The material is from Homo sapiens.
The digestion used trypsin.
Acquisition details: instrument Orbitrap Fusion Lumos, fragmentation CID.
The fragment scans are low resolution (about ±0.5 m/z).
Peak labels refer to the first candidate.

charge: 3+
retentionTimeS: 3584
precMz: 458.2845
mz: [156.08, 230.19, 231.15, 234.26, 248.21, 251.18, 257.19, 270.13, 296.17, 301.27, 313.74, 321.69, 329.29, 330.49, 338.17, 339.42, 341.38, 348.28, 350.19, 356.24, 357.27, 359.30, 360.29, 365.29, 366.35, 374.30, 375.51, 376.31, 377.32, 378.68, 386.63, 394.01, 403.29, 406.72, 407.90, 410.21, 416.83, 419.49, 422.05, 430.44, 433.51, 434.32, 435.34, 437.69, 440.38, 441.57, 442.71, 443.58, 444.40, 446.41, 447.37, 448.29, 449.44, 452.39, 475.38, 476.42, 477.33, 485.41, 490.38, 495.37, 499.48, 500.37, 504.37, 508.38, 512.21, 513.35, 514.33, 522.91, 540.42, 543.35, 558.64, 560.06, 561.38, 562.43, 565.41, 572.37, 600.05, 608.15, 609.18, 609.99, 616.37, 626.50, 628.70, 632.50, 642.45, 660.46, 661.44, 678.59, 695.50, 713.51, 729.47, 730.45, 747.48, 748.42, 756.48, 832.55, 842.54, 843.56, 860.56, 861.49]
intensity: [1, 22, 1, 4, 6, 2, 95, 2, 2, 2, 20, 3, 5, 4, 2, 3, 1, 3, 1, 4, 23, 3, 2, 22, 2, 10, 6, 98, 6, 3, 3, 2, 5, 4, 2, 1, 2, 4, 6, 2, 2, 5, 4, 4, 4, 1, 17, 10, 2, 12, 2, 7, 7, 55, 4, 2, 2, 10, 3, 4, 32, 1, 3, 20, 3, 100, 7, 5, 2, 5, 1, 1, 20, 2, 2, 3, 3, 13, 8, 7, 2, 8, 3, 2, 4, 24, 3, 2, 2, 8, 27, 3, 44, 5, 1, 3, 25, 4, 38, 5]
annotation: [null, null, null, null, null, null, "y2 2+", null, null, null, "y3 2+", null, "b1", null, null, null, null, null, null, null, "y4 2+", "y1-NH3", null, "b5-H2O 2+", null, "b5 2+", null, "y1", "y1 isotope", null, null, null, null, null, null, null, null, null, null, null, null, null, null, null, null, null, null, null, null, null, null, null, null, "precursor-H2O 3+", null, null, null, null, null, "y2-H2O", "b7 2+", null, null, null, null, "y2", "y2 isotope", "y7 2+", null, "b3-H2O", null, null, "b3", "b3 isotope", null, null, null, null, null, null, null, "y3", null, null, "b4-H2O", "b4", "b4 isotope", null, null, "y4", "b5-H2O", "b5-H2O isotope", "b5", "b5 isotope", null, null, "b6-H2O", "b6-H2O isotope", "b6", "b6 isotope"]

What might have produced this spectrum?
(tmt)-VMTVSLHK(tmt)
Confidence: confident, 99%

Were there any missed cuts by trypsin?
Count: 0.

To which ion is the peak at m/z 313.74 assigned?
m/z: 313.74 | Ion: y3 2+ | Description: the last 3 residues (LHK), charge 2+